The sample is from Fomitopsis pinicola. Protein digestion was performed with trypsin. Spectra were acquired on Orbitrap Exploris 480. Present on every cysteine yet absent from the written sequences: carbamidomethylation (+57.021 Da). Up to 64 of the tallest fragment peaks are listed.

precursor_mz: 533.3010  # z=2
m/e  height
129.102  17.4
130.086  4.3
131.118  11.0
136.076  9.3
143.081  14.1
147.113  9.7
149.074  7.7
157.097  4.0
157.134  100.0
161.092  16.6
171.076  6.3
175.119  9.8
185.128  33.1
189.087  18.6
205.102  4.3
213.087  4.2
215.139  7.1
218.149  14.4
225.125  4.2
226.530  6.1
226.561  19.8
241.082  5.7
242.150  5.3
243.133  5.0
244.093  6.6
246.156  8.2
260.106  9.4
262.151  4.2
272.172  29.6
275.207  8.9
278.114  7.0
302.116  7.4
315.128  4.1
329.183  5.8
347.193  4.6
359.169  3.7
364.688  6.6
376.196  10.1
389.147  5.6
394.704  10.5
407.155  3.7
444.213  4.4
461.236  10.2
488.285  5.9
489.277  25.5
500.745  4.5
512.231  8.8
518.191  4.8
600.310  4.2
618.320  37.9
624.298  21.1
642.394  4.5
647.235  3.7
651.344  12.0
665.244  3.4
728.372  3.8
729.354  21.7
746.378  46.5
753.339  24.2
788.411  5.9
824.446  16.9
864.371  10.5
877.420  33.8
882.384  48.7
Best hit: LQSTVFDKK
Posterior probability: 90%
Theoretical neutral mass: 1064.5866 Da
Intensity explained: 9%
Measured neutral mass: 1064.587 Da
Peak annotations: 147.11: y1 | 275.21: y2 | 824.45: y7 | 242.15: b2 | 329.18: b3 | 129.10: y1-H2O | 130.09: y1-NH3 | 225.13: b2-NH3
Another precursor seems to contribute: STMQELNSR, 2+, precursor 533.25. Ions: 175.12: y1 | 189.09: b2 | 262.15: y2 | 376.20: y3 | 489.28: y4 | 618.32: y5 | 746.38: y6 | 877.42: y7